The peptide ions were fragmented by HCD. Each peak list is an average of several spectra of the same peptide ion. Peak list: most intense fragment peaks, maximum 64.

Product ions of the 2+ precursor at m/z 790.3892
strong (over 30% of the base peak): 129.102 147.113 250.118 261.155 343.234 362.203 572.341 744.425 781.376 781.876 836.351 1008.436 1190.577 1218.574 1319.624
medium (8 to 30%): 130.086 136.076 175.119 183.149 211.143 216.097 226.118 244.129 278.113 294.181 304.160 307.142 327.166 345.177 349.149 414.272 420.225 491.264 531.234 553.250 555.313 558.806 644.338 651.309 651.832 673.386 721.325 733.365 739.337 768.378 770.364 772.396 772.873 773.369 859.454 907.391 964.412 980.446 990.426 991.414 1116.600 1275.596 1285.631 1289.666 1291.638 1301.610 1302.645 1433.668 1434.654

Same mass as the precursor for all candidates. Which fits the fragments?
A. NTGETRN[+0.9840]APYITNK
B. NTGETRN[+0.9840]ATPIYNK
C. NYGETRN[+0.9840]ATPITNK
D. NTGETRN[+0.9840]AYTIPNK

Answer: C (NYGETRN[+0.9840]ATPITNK).

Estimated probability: 99%
Fragment annotation:
  362.203 y3
  129.102 y1-H2O
  1008.436 b9
  836.351 b7
  1218.574 b11
  261.155 y2
  781.876 p-NH3++
  572.341 y5
  250.118 a2
  1190.577 a11
  147.113 y1
  781.376 p-H2O++
  744.425 y7
  1319.624 b12
  278.113 b2
  244.129 y2-NH3
  907.391 b8
  1434.654 b13 13C
  130.086 y1-NH3
  1433.668 b13
  136.076 imm. Y
  721.325 b6
  307.142 a3
  1301.610 b12-H2O
  1291.638 a12
  990.426 b9-H2O
  345.177 y3-NH3
  555.313 y5-NH3
  980.446 a9
  733.365 y13++
  651.832 y12++
  991.414 b9-NH3
  553.250 b10++
  673.386 y6
  216.097 int TN
  183.149 int PI-CO
  211.143 int PI
  1285.631 y12-NH3
  859.454 y8
  1116.600 y10
  558.806 y10++
  651.309 b12-H2O++